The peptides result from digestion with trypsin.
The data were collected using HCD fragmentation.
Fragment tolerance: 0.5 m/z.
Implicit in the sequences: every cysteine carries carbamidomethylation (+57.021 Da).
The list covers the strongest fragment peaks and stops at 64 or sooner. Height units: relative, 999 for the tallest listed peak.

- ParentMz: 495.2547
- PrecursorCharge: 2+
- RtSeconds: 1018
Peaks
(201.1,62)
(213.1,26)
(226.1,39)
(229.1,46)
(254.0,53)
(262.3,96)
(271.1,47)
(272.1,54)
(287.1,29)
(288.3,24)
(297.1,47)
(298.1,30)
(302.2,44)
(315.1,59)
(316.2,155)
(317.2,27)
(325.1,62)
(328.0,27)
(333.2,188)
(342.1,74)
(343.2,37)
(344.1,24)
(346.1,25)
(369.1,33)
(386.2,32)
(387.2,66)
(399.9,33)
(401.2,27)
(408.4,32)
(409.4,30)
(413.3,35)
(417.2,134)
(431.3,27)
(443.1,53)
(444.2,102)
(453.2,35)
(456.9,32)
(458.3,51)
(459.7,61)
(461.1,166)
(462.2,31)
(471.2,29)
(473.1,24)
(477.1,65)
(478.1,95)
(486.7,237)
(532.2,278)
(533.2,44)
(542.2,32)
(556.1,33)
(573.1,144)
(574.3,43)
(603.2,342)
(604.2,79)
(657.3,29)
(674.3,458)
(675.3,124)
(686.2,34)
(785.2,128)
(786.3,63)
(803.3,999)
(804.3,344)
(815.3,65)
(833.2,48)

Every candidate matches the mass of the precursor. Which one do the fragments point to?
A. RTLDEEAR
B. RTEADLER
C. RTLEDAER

B; RTEADLER. Counting the matched b and y ions gives 5 for A, 14 for B and 6 for C.

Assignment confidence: 99%
Assignments:
mz,ion
417.2,y3
532.2,y4
603.2,y5
387.2,b3
458.3,b4
573.1,b5
369.1,b3-H2O
533.2,y4 isotope
574.3,b5 isotope
604.2,y5 isotope